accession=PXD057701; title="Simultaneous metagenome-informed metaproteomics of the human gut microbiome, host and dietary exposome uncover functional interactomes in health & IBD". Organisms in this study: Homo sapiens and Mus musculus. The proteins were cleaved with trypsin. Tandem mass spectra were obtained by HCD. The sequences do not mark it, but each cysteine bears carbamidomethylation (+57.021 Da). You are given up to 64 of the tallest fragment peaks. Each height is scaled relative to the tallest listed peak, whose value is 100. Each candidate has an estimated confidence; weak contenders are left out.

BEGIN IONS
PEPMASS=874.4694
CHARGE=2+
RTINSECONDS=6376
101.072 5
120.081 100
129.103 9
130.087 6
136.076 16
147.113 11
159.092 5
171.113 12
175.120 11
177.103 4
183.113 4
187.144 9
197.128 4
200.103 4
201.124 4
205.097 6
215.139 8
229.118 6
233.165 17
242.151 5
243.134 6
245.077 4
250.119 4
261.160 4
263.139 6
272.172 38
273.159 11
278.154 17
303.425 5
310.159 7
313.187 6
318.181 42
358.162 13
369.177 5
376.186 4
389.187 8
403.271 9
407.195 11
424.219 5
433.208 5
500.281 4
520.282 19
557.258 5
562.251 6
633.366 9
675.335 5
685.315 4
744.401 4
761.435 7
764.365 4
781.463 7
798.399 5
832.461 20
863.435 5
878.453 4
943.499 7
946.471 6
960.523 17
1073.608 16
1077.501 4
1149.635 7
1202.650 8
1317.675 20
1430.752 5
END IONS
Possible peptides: {"IGFIDELQAQILEMK": "firm"}
Mods: none
Error: +0.9 ppm
Share of listed intensity explained: 68%
Protein match: Serpin B12 (Serpinb12, Q9D7P9)
Residues: 250-264
Precursor neutral mass: 1746.924 Da
Fragment matches: [(101.072, "imm. Q"), (120.081, "imm. F"), (129.103, "y(1)-H2O"), (130.087, "y(1)-NH3"), (147.113, "y(1)"), (171.113, "b(2)"), (177.103, "int(GF-CO)"), (200.103, "int(QA)"), (201.124, "int(ID-CO)"), (205.097, "int(GF)"), (215.139, "int(EL-CO)"), (229.118, "int(ID)"), (233.165, "int(FI-CO)"), (242.151, "int(LQ)"), (243.134, "int(EL)"), (245.077, "int(DE)"), (261.160, "int(FI)"), (278.154, "y(2)"), (313.187, "int(LQA)"), (318.181, "b(3)"), (358.162, "int(IDE)"), (376.186, "int(FID)"), (389.187, "y(3)-H2O"), (407.195, "y(3)"), (433.208, "int(GFID)"), (520.282, "y(4)"), (633.366, "y(5)"), (675.335, "b(6)"), (744.401, "y(6)-NH3"), (832.461, "y(7)"), (943.499, "y(8)-NH3"), (960.523, "y(8)"), (1073.608, "y(9)"), (1202.650, "y(10)"), (1317.675, "y(11)"), (1430.752, "y(12)")]